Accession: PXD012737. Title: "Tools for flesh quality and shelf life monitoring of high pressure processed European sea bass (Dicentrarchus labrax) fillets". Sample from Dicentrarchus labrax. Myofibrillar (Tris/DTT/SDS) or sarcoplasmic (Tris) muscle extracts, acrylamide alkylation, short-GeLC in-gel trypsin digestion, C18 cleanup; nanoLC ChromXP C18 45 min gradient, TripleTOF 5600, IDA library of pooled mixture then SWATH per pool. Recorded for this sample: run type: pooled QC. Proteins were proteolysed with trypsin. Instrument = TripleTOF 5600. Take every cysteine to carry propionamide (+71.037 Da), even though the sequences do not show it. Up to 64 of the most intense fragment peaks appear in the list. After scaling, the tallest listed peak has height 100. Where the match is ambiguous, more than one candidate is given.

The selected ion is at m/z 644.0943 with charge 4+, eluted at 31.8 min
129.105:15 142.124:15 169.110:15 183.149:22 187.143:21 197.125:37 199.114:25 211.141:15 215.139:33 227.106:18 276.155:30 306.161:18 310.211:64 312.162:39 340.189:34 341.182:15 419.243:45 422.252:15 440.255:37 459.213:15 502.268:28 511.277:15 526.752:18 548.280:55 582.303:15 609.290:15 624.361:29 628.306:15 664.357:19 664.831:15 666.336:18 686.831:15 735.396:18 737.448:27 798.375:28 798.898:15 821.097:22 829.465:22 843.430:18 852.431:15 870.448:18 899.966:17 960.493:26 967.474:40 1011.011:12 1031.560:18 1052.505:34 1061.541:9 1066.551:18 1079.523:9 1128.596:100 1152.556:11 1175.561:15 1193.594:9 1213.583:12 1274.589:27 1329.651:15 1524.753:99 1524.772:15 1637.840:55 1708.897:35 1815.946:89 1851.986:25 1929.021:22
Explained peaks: y2+ at 306.161; y3+ at 419.243; y4+ at 548.280; y7+ at 829.465; y8+ at 960.493; y10+ at 1128.596; y14++ at 798.375; y18++ at 1011.011; b2+ at 211.141; b6+ at 624.361; b7+ at 737.448; b16+++ at 582.303; b17+ at 1815.946; b18+ at 1929.021; y5-NH3+ at 628.306; b17-NH3++ at 899.966; a2+ at 183.149; int(PDK) at 341.182
Candidate: LPDKVAIQLNDTHPAMAIPELMR 0.99
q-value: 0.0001; Order not shown by the fragments: L1-P2, D3-V5, Q8-L9, N10-H13, P14-A15, M22-R23